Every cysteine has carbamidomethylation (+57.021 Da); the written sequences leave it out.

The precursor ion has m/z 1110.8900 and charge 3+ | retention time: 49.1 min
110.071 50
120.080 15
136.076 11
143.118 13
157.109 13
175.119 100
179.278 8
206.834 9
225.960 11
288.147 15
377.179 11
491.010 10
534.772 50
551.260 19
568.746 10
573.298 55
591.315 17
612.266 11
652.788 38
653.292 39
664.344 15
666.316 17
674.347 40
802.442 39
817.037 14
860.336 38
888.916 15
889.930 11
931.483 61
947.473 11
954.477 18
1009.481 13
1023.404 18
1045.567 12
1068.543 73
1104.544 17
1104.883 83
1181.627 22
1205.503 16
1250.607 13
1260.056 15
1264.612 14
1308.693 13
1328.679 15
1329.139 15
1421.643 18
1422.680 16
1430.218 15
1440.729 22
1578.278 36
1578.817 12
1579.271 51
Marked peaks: 110.071 = imm. H; 136.076 = imm. Y; 157.109 = y1-H2O; 175.119 = y1; 288.147 = b2; 377.179 = y3; 534.772 = y9(2+); 568.746 = b9(2+); 573.298 = y5; 591.315 = y10(2+); 612.266 = b10(2+); 652.788 = b11-H2O(2+); 653.292 = b11-NH3(2+); 674.347 = y6; 802.442 = y7; 860.336 = b7; 888.916 = b15(2+); 889.930 = y15-NH3(2+); 931.483 = y8; 1023.404 = b8; 1045.567 = y18-NH3(2+); 1068.543 = y9; 1104.544 = prec-H2O(3+); 1104.883 = prec-NH3(3+); 1181.627 = y10; 1205.503 = b10-H2O; 1264.612 = b21(2+); 1421.643 = b12; 1440.729 = y12; 1578.278 = b27(2+)
Peptide matches:
1) RMPCAEDYLSVVLNQLCVLHEKTPVSDR as its M+1 isotope, high, 90%
Cleavages seen: 16 of 27; Source protein: Albumin (ALB, P02768); Taxon: Homo sapiens; Observed mass: 3329.648 Da (M+1 peak); Order taken from the database: R1-M2, P3-D7, L13-Q15, C17-V18, P24-V25, S26-D27

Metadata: The sample material stems from Homo sapiens. Experimental condition: material: urine; clinical group: healthy; extract: protein fraction (ultrafiltration retentate, digested); fraction: fraction 7-9; method: LC-MS/MS, Q Exactive. Fragmentation method: HCD.